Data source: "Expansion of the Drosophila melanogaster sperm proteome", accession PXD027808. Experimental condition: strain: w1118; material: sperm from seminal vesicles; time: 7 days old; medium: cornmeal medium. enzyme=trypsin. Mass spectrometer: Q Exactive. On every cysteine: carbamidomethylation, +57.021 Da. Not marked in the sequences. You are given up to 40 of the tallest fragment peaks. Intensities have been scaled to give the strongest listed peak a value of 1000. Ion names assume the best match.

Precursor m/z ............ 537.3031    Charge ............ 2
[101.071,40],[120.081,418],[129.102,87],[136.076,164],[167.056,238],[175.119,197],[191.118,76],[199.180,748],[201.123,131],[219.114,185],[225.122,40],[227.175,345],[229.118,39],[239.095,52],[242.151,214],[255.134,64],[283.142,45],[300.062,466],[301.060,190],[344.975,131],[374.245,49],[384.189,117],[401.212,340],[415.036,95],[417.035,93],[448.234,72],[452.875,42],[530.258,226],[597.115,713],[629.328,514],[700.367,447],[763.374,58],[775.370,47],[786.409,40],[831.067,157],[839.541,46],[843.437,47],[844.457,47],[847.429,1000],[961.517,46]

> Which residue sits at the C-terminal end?
Arginine, i.e. R.

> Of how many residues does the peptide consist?
9 residues long.

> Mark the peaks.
{"y7": 847.43, "a2": 199.18, "y5": 629.33, "y6": 700.37, "immonium F": 120.08, "b2": 227.18, "y3": 401.21, "y4": 530.26, "y1": 175.12, "int. FA": 219.11, "int. VE-CO": 201.12, "y3-NH3": 384.19, "int. FA-CO": 191.12, "b3": 374.25, "int. VE": 229.12}

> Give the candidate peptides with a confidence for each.
LLFAVEPER
Probability: 0.99

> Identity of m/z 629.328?
m/z 629.328 represents y5, namely the last 5 residues (VEPER), charge 1+.

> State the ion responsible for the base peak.
That's y7 at m/z 847.429, in other words the last 7 residues (FAVEPER), charge 1+.

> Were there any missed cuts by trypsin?
No site was missed.

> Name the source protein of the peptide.
Cytosol aminopeptidase (S-Lap1, Q9VSM6), residues 107 to 115 (other genes whose proteins hold it: 1).